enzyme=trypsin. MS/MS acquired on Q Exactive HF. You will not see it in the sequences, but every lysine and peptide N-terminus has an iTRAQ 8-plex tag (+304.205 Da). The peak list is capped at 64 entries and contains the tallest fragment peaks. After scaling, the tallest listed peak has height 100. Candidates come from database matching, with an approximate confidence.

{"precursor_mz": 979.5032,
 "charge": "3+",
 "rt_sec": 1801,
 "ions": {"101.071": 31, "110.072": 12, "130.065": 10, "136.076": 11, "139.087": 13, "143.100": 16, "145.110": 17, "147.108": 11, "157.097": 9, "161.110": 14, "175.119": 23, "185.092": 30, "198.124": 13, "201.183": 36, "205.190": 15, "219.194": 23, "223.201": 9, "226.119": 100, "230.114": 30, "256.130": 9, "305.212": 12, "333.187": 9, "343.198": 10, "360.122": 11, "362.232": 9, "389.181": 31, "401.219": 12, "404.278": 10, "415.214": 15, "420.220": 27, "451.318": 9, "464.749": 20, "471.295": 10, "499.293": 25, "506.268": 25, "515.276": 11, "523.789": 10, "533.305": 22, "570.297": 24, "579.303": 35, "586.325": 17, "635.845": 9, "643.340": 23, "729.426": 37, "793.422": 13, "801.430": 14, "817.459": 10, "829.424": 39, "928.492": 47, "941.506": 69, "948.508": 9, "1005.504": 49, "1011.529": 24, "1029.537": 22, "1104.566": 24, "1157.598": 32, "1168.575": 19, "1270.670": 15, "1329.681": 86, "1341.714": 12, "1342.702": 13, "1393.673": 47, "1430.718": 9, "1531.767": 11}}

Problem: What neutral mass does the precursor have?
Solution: The neutral mass is 2935.488 Da, from (m/z − 1.00728) × 3.

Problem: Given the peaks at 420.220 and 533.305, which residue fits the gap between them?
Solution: Subtraction gives 113.085, which matches the residue mass of leucine or isoleucine (L/I) (113.084).

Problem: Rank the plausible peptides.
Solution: GHSGWVTQIATTPQYPDM[Oxidation]ILSASR [almost certain]

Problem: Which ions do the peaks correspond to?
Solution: y1 (175.119); y3 (333.187); y4 (420.220); y5 (533.305); y7 (793.422); y9 (1005.504); y10 (1168.575); y12 (1393.673); b1 (362.232); b2 (499.293); b3 (586.325); b4 (643.340); b5 (829.424); b5^2 (415.214); b6 (928.492); b6^2 (464.749); b7 (1029.537); b7^2 (515.276); b8 (1157.598); b8^2 (579.303); b9 (1270.670); b9^2 (635.845); b10 (1341.714); y7-CH4SO (729.426); y9-CH4SO (941.506); y10-CH4SO (1104.566); y13-CH4SO (1430.718); y14-CH4SO (1531.767); b7-H2O (1011.529); b7-H2O^2 (506.268); b8-H2O^2 (570.297); b22-NH3^2 (1329.681); a2 (471.295); a5 (801.430); internal-PQ-CO (198.124); internal-PQ (226.119); internal-TQ (230.114); internal-TQI (343.198); internal-PDM[Oxidation] (360.122); internal-PQY (389.181); Q immonium (101.071); H immonium (110.072); Y immonium (136.076); intact tag (305.212)

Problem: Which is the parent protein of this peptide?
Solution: Small ribosomal subunit protein RACK1 (A0A3Q1ETR9), residues 13 to 36.